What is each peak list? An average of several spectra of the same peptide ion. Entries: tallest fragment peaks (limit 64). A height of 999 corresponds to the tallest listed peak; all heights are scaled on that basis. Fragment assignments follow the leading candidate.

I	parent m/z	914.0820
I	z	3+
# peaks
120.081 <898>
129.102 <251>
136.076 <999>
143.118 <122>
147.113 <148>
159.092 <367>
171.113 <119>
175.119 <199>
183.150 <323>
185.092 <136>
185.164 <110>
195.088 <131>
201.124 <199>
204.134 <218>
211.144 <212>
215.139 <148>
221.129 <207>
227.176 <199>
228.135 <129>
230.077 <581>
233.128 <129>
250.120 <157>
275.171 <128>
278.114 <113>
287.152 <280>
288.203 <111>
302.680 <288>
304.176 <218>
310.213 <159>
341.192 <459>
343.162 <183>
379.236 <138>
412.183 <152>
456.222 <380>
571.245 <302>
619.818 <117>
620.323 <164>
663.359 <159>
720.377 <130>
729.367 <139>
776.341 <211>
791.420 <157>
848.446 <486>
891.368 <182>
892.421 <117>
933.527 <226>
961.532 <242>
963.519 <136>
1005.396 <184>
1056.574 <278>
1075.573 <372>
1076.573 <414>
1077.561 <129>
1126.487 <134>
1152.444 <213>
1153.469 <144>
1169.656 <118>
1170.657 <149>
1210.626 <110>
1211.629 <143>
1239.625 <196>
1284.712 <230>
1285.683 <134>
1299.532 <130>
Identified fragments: 147.113 y1 +K; 204.134 y2 +G; 341.192 y3 +H; 456.222 y4 +D; 571.245 y5 +N(+0.98); 1005.396 y9; 1152.444 y10 +F; 1299.532 y11 +F; 304.176 b2 +FR; 201.124 b3^2 +P; 663.359 b5 +YV; 720.377 b6 +G; 791.420 b7 +A; 848.446 b8 +G; 961.532 b9 +I; 1076.573 b10 +N(+0.98); 1239.625 b11 +Y; 620.323 b11^2; 129.102 y1-H2O; 287.152 b2-NH3; 933.527 a9; 1211.629 a11; 143.118 GI-CO internal; 171.113 GI internal; 195.088 HG internal; 228.135 VGA internal; 120.081 F immonium; 136.076 Y immonium; 1077.561 b10 iso1
Possible peptides: {"FRPYVGAGIN(+0.98)YTTFFDN(+0.98)GFN(+0.98)DHGK": "almost certain"}
Modified residues: deamidation on N10, deamidation on N17 and deamidation on N20; Elemental formula: C127H170N30O39; Explained intensity: 54%; Bond coverage: 17 of 23; Residues whose order the peaks leave open: F1-R2, Y4-V5, D16-F19

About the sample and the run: The biological material was derived from Escherichia coli. For these spectra the fragmentation method was HCD.